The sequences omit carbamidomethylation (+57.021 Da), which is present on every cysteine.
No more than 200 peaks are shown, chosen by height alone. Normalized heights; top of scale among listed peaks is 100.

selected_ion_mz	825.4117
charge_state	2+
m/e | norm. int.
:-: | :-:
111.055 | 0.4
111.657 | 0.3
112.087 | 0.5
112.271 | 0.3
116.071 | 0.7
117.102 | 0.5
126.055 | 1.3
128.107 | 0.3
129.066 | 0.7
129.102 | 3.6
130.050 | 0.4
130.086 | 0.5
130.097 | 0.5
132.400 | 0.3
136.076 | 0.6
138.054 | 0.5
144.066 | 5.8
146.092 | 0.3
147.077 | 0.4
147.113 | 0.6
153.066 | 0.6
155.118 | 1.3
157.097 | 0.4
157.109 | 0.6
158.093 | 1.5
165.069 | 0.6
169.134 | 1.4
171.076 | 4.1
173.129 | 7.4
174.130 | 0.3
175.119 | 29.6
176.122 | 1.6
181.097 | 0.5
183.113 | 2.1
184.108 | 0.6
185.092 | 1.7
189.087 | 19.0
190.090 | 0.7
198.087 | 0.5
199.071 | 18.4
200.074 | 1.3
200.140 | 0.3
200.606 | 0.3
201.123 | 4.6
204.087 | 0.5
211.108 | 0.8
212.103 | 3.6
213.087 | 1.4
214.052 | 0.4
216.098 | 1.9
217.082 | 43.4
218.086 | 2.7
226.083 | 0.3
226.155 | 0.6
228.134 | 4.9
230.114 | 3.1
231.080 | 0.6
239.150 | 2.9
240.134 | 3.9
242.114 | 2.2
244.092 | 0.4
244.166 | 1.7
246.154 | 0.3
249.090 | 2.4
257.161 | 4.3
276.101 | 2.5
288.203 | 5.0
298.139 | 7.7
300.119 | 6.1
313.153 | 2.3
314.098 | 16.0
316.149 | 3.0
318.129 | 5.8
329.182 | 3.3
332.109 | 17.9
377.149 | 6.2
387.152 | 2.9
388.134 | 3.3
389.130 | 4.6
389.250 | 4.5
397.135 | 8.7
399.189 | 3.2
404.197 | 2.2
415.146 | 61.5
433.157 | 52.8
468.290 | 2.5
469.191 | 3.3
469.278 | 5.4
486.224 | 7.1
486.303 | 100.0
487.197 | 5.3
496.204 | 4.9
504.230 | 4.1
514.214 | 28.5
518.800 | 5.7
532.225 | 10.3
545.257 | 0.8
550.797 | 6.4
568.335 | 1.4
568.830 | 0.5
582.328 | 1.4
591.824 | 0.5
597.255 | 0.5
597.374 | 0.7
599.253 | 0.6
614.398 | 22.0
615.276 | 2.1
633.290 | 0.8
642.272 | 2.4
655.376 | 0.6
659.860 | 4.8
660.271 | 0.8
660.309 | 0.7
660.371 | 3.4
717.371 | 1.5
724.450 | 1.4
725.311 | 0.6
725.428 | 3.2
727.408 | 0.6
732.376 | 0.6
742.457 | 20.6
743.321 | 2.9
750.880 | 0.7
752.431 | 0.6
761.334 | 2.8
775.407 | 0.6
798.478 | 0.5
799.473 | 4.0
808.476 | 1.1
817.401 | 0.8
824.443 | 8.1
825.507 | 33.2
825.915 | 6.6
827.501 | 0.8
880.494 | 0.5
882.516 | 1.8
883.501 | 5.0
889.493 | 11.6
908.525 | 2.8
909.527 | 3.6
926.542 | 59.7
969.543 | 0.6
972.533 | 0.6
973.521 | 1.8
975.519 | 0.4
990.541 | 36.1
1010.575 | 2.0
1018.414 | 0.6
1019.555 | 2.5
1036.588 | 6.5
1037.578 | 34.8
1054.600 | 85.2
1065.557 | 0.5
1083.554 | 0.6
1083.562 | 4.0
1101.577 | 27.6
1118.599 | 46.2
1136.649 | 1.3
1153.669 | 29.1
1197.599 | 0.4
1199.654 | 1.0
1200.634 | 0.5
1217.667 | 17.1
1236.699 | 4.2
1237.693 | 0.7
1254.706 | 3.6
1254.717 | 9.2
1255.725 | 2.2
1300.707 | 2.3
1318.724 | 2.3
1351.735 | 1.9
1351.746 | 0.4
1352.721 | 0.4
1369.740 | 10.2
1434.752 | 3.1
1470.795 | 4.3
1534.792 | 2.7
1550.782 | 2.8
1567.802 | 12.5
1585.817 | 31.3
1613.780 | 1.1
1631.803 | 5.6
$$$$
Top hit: DTDTVQTM[Oxidation]QKPTIR (99%)
Mods: oxidation on M8
Calculated monoisotopic mass: 1648.8090 Da
Precursor error: -0.1 ppm
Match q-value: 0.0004
Stretches of unproven order: none
Fragment annotation: 486.303 -> y4, 1054.600 -> y9-CH4SO, 415.146 -> b4-H2O, 926.542 -> y8-CH4SO, 433.157 -> b4, 1118.599 -> y9, 217.082 -> b2, 990.541 -> y8, 175.119 -> y1, 1153.669 -> y10-CH4SO, 514.214 -> b5-H2O, 1101.577 -> y9-NH3, 614.398 -> y5, 742.457 -> y6, 189.087 -> a2, 199.071 -> b2-H2O, 332.109 -> b3, 1217.667 -> y10, 314.098 -> b3-H2O, 889.493 -> y7, 532.225 -> b5, 1369.740 -> y12-CH4SO, 1254.717 -> y11-CH4SO, 298.139 -> int. DTV-H2O, 173.129 -> int. TV-CO, 550.797 -> y9-H2O++, 377.149 -> int. QTM[Oxidation], 300.119 -> int. TDT-H2O, 318.129 -> int. TDT, 469.278 -> y4-NH3, 288.203 -> y2, 228.134 -> int. VQ, 659.860 -> y11++, 201.123 -> int. TV, 389.250 -> y3, 1470.795 -> y13-CH4SO, 257.161 -> int. QK, 504.230 -> a5, 212.103 -> int. QT-H2O, 329.182 -> int. TVQ, 725.428 -> y6-NH3, 230.114 -> int. QT, 316.149 -> int. DTV, 743.321 -> b7-H2O, 761.334 -> b7, 1534.792 -> y13, 218.086 -> b2 iso1, 276.101 -> int. M[Oxidation]Q, 468.290 -> y4-H2O, 249.090 -> int. TM[Oxidation], 642.272 -> b6-H2O, 1318.724 -> y11, 1300.707 -> y11-H2O, 404.197 -> int. M[Oxidation]QK, 1255.725 -> y11-CH4SO iso1, 183.113 -> int. TV-H2O, 973.521 -> y8-NH3, 176.122 -> y1 iso1, 717.371 -> y12++, 158.093 -> y1-NH3, 724.450 -> y6-H2O, 200.074 -> b2-H2O iso1, 1199.654 -> y10-H2O, 597.374 -> y5-NH3, 190.090 -> a2 iso1, 157.109 -> y1-H2O, 231.080 -> int. TM[Oxidation]-H2O, 972.533 -> y8-H2O, 1018.414 -> b9-H2O, 226.155 -> int. KP, 1200.634 -> y10-NH3, 112.087 -> R-NH3 immonium, 200.140 -> int. VQ-CO, 174.130 -> int. TV-CO iso1

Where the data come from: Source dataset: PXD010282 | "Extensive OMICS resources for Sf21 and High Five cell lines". Species in the dataset: Spodoptera frugiperda and Trichoplusia ni. Experimental condition: strain: Sf21; material: cells; extract: tryptic peptides, high pH reversed-phase prefractionated; method: MaxQuant Andromeda peak list, HCD FTMS. For digestion, trypsin was used. Note that fragments of known charge are reported as if singly charged.